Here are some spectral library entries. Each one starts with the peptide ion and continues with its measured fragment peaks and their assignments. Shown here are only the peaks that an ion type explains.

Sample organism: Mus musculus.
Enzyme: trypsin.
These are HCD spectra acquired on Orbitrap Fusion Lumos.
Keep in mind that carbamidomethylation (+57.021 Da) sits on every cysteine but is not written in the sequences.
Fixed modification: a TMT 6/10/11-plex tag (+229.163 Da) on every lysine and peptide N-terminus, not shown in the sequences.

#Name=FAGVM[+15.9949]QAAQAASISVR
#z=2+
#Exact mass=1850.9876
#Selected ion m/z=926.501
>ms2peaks
120.0806,80 (imm F)
175.1188,289 (y1)
230.1700,999 (whole tag)
271.1399,71 (QAA internal)
344.1927,75 (y3-NH3)
349.2437,455 (a1)
361.2195,84 (y3)
377.2386,484 (b1)
420.2806,130 (a2)
448.2759,355 (b2)
474.3026,74 (y4)
505.2973,508 (b3)
561.3356,101 (y5)
576.3704,599 (a4)
604.3655,444 (b4)
632.3715,87 (y6)
687.4006,101 (b5-CH4SO)
703.4084,72 (y7)
815.4600,163 (b6-CH4SO)
831.4691,96 (y8)
894.5003,86 (precursor-CH4SO++)
902.5038,171 (y9)
957.5338,150 (b8-CH4SO)
973.5421,145 (y10)
974.5453,148 (y10 M+1)
1084.5754,125 (y11-NH3)
1101.6000,152 (y11)
1184.6349,343 (y12-CH4SO)
1340.7256,203 (y14-CH4SO)
1411.7623,199 (y15-CH4SO)
//
Est. probability: 0.99

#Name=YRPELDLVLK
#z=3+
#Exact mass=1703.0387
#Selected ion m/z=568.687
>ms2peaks
136.0756,101 (imm Y)
230.1700,540 (whole tag)
376.2756,925 (y1)
388.2187,154 (b4++)
489.3598,874 (y2)
502.2741,999 (b6++)
532.3080,241 (b2-NH3)
558.8179,99 (b7++)
588.4279,294 (y3)
608.3511,120 (b8++)
701.5114,388 (y4)
758.4030,221 (b4-NH3)
816.5387,81 (y5)
817.5420,85 (y5 M+1)
986.5134,267 (b6-NH3)
1003.5389,232 (b6)
1215.6949,78 (b8)
//
Est. probability: 0.99